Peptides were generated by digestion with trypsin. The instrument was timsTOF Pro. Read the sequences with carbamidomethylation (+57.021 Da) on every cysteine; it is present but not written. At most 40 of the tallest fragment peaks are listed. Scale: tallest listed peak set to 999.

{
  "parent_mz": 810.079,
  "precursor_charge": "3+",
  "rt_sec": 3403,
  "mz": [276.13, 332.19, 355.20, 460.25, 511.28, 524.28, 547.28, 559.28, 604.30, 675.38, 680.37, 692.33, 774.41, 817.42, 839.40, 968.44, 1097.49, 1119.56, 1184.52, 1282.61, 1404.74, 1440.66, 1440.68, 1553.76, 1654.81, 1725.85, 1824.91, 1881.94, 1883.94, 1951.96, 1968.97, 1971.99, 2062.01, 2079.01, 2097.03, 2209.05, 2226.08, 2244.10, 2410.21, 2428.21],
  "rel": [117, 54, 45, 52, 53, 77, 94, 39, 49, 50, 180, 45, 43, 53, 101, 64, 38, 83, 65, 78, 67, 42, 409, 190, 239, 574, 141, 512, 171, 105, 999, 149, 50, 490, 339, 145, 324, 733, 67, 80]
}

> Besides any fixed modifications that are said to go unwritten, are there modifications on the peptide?
No modification to report.

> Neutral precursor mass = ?
From (m/z − 1.00728) × 3 we get 2427.215 Da.

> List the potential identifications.
1) AIFQSGVATLGTYSTNHPLDHAK: secure, 99%

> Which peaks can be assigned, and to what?
355.20 = y3 +HAK, 680.37 = y6 +PLD, 817.42 = y7 +H, 1119.56 = y10 +STN, 1282.61 = y11 +Y, 692.33 = y12^2 +T, 1440.68 = y13 +G, 1553.76 = y14 +L, 1654.81 = y15 +T, 1725.85 = y16 +A, 1824.91 = y17 +V, 1881.94 = y18 +G, 1968.97 = y19 +S, 2097.03 = y20 +Q, 2244.10 = y21 +F, 332.19 = b3 +AIF, 460.25 = b4 +Q, 547.28 = b5 +S, 604.30 = b6 +G, 774.41 = b8 +VA, 1951.96 = y19-NH3, 2079.01 = y20-H2O, 2226.08 = y21-H2O, 2428.21 = precursor, 276.13 = int(FQ)
Likely also present: FSDSSEEWEFTTR, 2+, precursor 810.84. Ions: 524.28 = y4, 839.40 = y6, 968.44 = y7, 1097.49 = y8, 1184.52 = y9